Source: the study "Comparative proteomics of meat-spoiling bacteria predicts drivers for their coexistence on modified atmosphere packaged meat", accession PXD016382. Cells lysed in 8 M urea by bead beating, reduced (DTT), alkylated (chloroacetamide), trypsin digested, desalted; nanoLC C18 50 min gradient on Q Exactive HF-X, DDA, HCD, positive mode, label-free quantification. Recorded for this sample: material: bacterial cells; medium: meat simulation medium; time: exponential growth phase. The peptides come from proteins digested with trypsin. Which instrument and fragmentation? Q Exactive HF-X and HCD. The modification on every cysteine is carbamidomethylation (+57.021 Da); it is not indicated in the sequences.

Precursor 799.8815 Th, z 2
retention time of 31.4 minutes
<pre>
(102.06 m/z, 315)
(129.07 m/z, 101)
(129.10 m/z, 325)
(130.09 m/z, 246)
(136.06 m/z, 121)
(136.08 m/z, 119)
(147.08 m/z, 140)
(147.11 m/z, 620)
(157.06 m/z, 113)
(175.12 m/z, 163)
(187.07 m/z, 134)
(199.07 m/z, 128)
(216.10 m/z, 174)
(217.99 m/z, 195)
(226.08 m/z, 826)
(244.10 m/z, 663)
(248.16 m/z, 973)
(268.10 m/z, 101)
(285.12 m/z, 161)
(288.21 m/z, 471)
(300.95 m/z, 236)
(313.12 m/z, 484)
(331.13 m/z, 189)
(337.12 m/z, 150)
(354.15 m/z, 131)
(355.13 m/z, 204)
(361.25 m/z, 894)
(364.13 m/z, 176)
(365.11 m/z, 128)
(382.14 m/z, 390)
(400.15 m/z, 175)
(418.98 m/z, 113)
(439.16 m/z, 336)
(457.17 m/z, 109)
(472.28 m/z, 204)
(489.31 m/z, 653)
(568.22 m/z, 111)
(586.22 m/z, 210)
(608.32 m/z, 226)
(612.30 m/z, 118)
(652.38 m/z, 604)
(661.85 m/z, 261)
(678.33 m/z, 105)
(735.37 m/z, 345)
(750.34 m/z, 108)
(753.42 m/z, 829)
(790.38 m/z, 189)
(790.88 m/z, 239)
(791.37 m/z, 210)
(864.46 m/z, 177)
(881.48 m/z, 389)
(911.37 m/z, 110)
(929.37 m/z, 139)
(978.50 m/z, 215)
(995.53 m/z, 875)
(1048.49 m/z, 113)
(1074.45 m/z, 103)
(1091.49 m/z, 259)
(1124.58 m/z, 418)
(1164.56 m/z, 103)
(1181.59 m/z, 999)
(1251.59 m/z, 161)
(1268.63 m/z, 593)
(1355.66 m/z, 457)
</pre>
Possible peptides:
1. ENSSGENQTYQLTK (confidence 99%)
Modifications: none; Chemical formula: C65H103N19O28; Error: +16.5 ppm; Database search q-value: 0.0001; Protein match: DUF2207 domain-containing protein (CKN69_09655, A0A7Z8CX30); Protein's organism: Carnobacterium divergens; Measured neutral mass: 1597.748 Da
Annotation: 102.06 [a1], 129.10 [y1-H2O], 130.09 [y1-NH3], 136.08 [immonium Y], 147.11 [y1], 187.07 [internal GE], 216.10 [a2], 226.08 [b2-H2O], 244.10 [b2], 248.16 [y2], 313.12 [b3-H2O], 331.13 [b3], 361.25 [y3], 400.15 [b4-H2O], 457.17 [b5-H2O], 472.28 [y4-NH3], 489.31 [y4], 586.22 [b6-H2O], 652.38 [y5], 678.33 [y12 2+], 753.42 [y6], 790.88 [parent-H2O 2+], 791.37 [parent-NH3 2+], 864.46 [y7-NH3], 881.48 [y7], 929.37 [b9-H2O], 978.50 [y8-NH3], 995.53 [y8], 1124.58 [y9], 1164.56 [y10-NH3], 1181.59 [y10], 1251.59 [y11-NH3], 1268.63 [y11], 1355.66 [y12]